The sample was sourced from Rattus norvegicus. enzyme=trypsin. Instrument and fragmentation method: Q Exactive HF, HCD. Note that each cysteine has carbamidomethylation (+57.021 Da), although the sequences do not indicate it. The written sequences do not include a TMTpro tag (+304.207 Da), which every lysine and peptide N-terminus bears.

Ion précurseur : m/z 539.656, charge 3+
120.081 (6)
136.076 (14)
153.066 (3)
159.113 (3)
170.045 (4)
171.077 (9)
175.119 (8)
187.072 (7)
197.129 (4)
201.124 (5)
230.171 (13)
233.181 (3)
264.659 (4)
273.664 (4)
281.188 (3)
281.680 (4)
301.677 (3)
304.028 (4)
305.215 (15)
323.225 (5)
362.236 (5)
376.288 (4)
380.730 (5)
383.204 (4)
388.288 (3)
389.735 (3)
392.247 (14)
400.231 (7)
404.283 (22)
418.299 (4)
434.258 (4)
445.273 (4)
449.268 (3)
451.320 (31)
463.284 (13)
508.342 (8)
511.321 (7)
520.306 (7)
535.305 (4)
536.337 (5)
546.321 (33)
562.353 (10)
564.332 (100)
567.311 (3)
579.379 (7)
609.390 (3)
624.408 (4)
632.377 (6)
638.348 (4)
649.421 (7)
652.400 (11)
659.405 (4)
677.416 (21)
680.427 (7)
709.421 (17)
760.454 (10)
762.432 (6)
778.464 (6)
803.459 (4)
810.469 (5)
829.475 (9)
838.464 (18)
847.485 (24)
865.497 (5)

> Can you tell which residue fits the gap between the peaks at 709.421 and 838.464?
The separation is 129.043, consistent with glutamate (E) at residue mass 129.043.

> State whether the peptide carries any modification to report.
None to report.

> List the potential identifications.
SFIGEVTQK
Confidence: firm, 99%

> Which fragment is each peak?
451.320 is y1; 838.464 is b5; 709.421 is b4; 305.215 is cleaved tag; 392.247 is b1; 652.400 is b3; 562.353 is y2-NH3; 680.427 is y3; 579.379 is y2; 511.321 is a2; 120.081 is Imm-F; 810.469 is a5; 624.408 is a3; 281.680 is y2-NH3²⁺

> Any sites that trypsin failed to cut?
No site was missed.